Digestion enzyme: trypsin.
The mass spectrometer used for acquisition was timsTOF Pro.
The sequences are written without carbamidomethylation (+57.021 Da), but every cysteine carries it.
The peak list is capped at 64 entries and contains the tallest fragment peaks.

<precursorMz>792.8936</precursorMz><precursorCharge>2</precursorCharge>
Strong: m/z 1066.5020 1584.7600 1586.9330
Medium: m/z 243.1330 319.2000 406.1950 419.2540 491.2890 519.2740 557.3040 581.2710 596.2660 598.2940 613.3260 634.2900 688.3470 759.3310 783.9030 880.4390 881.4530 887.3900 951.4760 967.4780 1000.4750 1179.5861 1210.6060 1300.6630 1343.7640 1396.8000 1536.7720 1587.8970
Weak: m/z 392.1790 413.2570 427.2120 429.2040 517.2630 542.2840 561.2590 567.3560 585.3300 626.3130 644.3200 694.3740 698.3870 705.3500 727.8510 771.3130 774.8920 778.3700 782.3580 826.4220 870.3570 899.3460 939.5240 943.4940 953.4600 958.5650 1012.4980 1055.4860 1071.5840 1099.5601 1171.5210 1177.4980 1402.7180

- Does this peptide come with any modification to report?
  No modifications to list.

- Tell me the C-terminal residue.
  Lysine, symbol K.

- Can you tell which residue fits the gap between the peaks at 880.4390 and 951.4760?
  Gap: 71.0370 | Match: alanine (A) | Residue mass: 71.0371

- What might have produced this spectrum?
  IEYIDAGEDFLTAK
Assignment confidence: confident, 99%

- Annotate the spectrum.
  [(243.13, "b2"), (319.20, "y3"), (392.18, "internal-YID"), (406.20, "b3"), (694.37, "y6"), (705.35, "b6"), (880.44, "y8"), (951.48, "y9"), (1066.50, "y10"), (1179.59, "y11")]